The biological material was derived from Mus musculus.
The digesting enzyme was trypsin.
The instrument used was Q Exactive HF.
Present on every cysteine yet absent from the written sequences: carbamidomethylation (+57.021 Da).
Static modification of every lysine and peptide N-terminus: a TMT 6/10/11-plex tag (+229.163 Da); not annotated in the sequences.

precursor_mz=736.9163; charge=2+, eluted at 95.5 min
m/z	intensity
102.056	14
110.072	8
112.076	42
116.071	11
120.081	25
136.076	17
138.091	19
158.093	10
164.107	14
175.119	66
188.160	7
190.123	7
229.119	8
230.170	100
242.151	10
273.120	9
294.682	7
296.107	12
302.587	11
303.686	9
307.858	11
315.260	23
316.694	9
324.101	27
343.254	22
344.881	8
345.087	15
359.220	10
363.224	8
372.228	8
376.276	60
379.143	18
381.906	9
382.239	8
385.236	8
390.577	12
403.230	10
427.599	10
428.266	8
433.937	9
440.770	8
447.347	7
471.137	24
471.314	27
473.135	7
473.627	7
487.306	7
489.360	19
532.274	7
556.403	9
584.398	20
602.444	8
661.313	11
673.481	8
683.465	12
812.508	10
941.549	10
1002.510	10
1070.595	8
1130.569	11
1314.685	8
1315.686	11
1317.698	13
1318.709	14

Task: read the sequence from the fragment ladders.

Precursor m/z 736.9163 at 2+ works out to 1471.818 Da neutral mass.

y ladder, read from the C-terminal end, beginning with water plus a proton (19.018):
y1 175.119: +156.101 = R
y3 403.230: +228.111 = possibly D + L/I, or E + V, or M + P (order not shown)
y4 532.274: +129.044 = E
y5 661.313: +129.039 = E
y 1002.510: +341.197 = a gap (residues unknown)
y 1130.569: +128.059 = Q
From the last y ion to the intact peptide (MH+): 342.26 = L/I with the terminal +229.16

b series, reading in from the N-terminus, initial value a proton (1.007):
b1 343.254: +342.247 = L/I with the terminal +229.16
b2 471.314: +128.060 = Q
b3 584.398: +113.084 = L/I
b4 683.465: +99.067 = V
b5 812.508: +129.043 = E
b6 941.549: +129.041 = E
b7 1070.595: +129.046 = E
Last b ion to MH+ minus water: 384.22 = a gap (residues unknown)

Putting the steps together: LQLVEEE<gap 228.111>R. This is not a full sequence. Each L may be isoleucine.

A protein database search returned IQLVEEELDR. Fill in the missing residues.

LD accounts for the 228.111 gap (calc. 228.111).
Whole peptide: calculated 1471.809 Da, measured 1471.818.

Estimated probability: 0.99
Matched peaks: 230.170 -> cleaved tag | 175.119 -> y1 | 471.314 -> b2 | 315.260 -> a1 | 343.254 -> b1 | 584.398 -> b3 | 102.056 -> imm(E) | 683.465 -> b4 | 661.313 -> y5 | 1130.569 -> y9 | 403.230 -> y3 | 812.508 -> b5 | 941.549 -> b6 | 158.093 -> y1-NH3 | 1002.510 -> y8 | 273.120 -> y2-NH3 | 556.403 -> a3 | 1070.595 -> b7 | 532.274 -> y4